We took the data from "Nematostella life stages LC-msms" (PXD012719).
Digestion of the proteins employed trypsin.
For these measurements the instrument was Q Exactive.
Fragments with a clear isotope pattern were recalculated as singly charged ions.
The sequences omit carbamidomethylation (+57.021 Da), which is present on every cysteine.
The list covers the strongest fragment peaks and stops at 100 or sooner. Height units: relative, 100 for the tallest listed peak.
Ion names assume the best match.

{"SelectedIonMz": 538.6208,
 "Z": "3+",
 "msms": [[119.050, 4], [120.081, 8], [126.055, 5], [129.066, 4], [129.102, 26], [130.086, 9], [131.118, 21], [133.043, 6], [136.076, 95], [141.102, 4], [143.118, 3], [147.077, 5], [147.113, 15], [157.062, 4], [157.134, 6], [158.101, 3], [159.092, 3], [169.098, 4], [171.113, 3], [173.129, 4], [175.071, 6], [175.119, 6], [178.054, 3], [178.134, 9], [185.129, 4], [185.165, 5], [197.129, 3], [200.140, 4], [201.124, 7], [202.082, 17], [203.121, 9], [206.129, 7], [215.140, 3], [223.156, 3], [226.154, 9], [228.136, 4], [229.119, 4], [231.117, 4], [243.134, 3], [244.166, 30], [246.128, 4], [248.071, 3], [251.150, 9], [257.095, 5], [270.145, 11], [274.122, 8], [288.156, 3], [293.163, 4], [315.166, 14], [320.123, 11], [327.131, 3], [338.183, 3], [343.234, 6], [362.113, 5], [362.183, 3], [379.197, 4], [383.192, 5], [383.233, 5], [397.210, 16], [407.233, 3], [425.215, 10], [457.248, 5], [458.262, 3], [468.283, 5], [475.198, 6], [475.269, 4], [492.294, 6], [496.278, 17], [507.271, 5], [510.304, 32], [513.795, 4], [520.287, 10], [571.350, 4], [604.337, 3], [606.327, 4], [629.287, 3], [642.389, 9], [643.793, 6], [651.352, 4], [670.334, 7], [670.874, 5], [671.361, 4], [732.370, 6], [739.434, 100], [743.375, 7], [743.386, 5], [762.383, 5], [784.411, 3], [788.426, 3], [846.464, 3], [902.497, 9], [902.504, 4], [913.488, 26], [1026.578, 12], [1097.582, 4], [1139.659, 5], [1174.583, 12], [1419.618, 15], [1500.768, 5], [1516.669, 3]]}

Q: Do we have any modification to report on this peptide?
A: The answer is no.

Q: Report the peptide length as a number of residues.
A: Its length is 14 residues.

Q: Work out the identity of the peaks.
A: 147.113 y1 +K | 244.166 y2 +P | 407.233 y3 +Y | 606.327 y5 +QA | 743.386 y6 +H | 913.488 y8 +GI | 457.248 y8 2+ | 1026.578 y9 +I | 513.795 y9 2+ | 1139.659 y10 +L | 670.874 y12 2+ +SN | 1500.768 y13 +C | 274.122 b2 +LC | 475.198 b4 +SN | 129.102 y1-H2O | 130.086 y1-NH3 | 226.154 y2-H2O | 246.128 a2 | 315.166 internal-SNL | 362.113 internal-CSN | 133.043 immonium C(cam) | 136.076 immonium Y

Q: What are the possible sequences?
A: LCSNLIGIHQAYPK 0.99